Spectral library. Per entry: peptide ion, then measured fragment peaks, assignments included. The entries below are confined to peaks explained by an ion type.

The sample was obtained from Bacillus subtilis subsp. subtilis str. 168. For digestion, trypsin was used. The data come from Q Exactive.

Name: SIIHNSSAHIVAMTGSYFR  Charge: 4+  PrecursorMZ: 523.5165
104.053 16 immonium M
110.072 34 immonium H
117.066 2 int(GS-28)
120.081 8 immonium F
131.082 2 int(SA-28)
136.076 18 immonium Y
145.061 3 int(GS)
158.093 3 y1-17
159.077 4 int(SA)
173.129 30 a2
175.119 17 y1
185.166 4 int(IV-28)
201.124 13 b2
213.160 3 int(IV)
223.109 7 int(SY-28)
223.156 2 int(IH-28)
243.130 4 y3(2+)
251.104 3 int(SY)
251.151 5 int(IH)
305.161 8 y2-17
322.188 30 y2
356.674 4 y6-18(2+)
451.268 2 b4
485.252 27 y3
572.284 24 y4
611.296 13 y5-18
629.306 40 y5
712.340 9 y6-18
730.352 15 y6
792.400 5 b8-18
810.411 10 b8
843.383 2 y7-18
914.420 6 y8-18
919.474 18 a9
947.471 100 b9
1013.487 4 y9-18
1032.562 10 a10
1060.555 54 b10
1159.624 44 b11
1230.662 59 b12
Posterior probability: 99%

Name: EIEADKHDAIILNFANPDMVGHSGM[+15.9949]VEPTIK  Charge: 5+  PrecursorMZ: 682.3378
110.072 7 immonium H
120.081 100 immonium F
129.103 11 y1-18
130.087 6 y1-17
147.113 12 y1
185.092 6 int(PD-28)
213.087 10 int(PD)
215.140 27 a2
225.124 6 b2-18
228.135 7 int(LN)
243.134 8 b2
260.197 7 y2
458.298 24 y4
722.881 6 b13-18(2+)
798.384 5 y15-18(2+)
1094.546 7 a10
1104.534 14 b10-18
1122.538 15 b10
1171.584 7 y11
1217.613 22 b11-18
1235.628 24 b11
1270.647 5 y12
1348.705 16 b12
1401.689 14 y13
1445.740 12 b13-17
1462.756 45 b13
1516.724 15 y14
1549.767 18 y15-64
1595.762 7 y15-18
1609.827 17 b14
1613.771 100 y15
1663.817 7 y16-64
1727.816 30 y16
Posterior probability: 99%

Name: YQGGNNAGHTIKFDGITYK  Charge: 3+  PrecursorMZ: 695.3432
110.072 3 immonium H
120.081 1 immonium F
129.103 16 y1-18
130.087 4 y1-17
136.076 100 immonium Y
147.113 8 y1
186.088 2 int(QG)
229.095 1 int(NN)
264.135 1 a2
275.103 9 b2-17
292.130 14 b2
310.177 10 y2
349.151 2 b3
411.225 10 y3
581.333 8 y5
843.424 5 y7
868.443 2 y16(2+)
971.514 5 y8
1084.600 3 y9
1379.733 2 y12
1792.901 48 y17
1902.933 7 y18-18
1903.945 14 y18-17
Posterior probability: 99%

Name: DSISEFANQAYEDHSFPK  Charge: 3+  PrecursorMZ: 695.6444
101.071 18 immonium Q
110.071 8 immonium H
120.081 100 immonium F
129.102 24 y1-18
130.086 13 y1-17
136.076 19 immonium Y
147.113 25 y1
173.128 30 int(SI-28)
175.071 55 a2
183.113 9 int(SI-18)
185.056 9 b2-18
186.088 13 int(AN)
189.087 25 int(SE-28)
191.118 9 int(FA-28)
201.123 17 int(SI)
203.066 53 b2
217.082 63 int(SE)
219.113 15 int(FA)
226.154 23 y2-18
243.109 19 int(NQ)
244.166 100 y2
288.157 8 a3
298.140 52 b3-18
314.145 23 int(ANQ)
316.152 9 b3
333.155 14 int(FAN)
346.141 8 int(SEF-18)
364.150 42 int(SEF)
385.173 17 b4-18
391.235 16 y3
435.189 9 int(SEFA)
478.266 14 y4
602.765 7 y10-17(2+)
615.330 36 y5
730.350 20 y6
859.396 36 y7
1022.454 74 y8
1093.495 81 y9
1221.553 13 y10
1335.595 14 y11
1406.619 8 y12
1751.750 10 y15-18
1769.781 23 y15
Posterior probability: 99%